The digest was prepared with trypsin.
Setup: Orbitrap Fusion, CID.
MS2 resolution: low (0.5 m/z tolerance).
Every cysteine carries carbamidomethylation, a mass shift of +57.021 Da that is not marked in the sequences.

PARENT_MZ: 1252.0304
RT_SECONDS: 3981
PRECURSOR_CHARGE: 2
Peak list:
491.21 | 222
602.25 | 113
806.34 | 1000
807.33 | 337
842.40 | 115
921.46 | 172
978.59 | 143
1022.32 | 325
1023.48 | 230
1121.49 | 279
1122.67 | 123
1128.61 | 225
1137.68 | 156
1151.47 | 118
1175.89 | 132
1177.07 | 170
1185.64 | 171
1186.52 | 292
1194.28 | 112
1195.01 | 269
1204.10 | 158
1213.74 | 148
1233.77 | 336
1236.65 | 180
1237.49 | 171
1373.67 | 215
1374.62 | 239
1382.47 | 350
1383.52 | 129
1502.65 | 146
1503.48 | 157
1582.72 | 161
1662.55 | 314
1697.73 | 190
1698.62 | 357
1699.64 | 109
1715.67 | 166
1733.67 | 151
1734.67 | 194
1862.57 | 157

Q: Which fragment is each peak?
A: y4 491.21; y5-H2O 602.25; y6 806.34; y6 iso1 807.33; y7 921.46; y8 1022.32; y8 iso1 1023.48; y9 1121.49; y19++ 1151.47; y20-H2O++ 1185.64; y10 1236.65; y10 iso1 1237.49; y11 1373.67; b12 1382.47; b12 iso1 1383.52; y12 1502.65; y12 iso1 1503.48; b14 1582.72; y13 1662.55; b15 1697.73; y14-H2O 1715.67; y14 1733.67; y14 iso1 1734.67; y15 1862.57

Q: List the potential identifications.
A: DSGFSFEACEHDVTDWESTQR
Estimated probability: 0.99

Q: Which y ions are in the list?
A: y4, y6, y7, y8, y9, y10, y11, y12, y13, y14, y15 and y19.

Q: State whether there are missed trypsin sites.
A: Zero missed sites.